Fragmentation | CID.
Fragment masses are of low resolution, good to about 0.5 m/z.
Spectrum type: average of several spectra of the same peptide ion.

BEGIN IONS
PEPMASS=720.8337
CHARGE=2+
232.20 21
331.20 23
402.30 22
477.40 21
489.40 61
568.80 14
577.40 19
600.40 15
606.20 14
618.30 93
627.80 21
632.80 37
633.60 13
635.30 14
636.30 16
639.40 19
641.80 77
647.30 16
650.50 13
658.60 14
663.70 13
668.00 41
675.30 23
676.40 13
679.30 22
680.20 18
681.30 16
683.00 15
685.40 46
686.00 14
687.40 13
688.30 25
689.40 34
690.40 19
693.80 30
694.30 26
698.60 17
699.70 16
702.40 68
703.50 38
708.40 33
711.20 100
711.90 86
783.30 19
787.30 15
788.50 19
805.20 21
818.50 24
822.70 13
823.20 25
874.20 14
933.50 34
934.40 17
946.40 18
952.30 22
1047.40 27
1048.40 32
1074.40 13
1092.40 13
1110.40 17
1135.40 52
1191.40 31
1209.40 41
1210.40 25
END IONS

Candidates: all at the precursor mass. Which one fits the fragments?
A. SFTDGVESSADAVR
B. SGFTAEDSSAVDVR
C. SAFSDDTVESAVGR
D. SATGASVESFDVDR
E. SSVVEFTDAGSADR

C, that is, SAFSDDTVESAVGR. The matched b and y ions number 3 for A, 3 for B, 14 for C, 2 for D and 1 for E.

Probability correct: 0.99
Peaks accounted for:
m/z 232.20: y2
m/z 331.20: y3
m/z 402.30: y4
m/z 489.40: y5
m/z 618.30: y6
m/z 818.50: y8
m/z 933.50: y9
m/z 1048.40: y10
m/z 1135.40: y11
m/z 641.80: y12^2+
m/z 823.20: b8
m/z 952.30: b9
m/z 1110.40: b11
m/z 1209.40: b12
m/z 805.20: b8-H2O
m/z 1092.40: b11-H2O
m/z 1191.40: b12-H2O
m/z 711.90: prec-H2O^2+
m/z 1210.40: b12 M+1